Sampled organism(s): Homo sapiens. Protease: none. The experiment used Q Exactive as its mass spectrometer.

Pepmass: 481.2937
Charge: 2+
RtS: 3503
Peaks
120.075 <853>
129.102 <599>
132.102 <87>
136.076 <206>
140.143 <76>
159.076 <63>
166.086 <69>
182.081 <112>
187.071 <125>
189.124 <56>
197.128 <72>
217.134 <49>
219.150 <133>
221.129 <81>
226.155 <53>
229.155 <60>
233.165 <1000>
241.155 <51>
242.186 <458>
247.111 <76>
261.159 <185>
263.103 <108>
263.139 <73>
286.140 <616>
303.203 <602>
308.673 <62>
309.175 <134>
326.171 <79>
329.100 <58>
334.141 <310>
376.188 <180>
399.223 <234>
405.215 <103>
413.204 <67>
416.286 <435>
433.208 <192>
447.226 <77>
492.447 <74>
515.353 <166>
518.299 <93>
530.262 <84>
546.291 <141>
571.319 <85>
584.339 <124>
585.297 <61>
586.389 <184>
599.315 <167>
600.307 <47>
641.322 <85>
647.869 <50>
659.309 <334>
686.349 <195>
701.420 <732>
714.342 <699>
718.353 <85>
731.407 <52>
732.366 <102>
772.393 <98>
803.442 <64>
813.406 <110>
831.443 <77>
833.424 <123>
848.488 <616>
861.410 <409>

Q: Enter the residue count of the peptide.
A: It contains 9 residues.

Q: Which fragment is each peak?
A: 303.203 (y3) | 416.286 (y4) | 515.353 (y5) | 586.389 (y6) | 701.420 (y7) | 848.488 (y8) | 261.159 (b2) | 376.188 (b3) | 447.226 (b4) | 546.291 (b5) | 233.165 (a2) | 518.299 (a5) | 286.140 (internal-DAV) | 334.141 (internal-FDA) | 399.223 (internal-DAVL) | 433.208 (internal-FDAV)

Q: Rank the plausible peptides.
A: IFDAVLKGV (99%)

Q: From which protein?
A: Intermembrane lipid transfer protein VPS13B (VPS13B, Q7Z7G8), residues 1979 to 1987.

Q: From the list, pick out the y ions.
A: y3, y4, y5, y6, y7 and y8.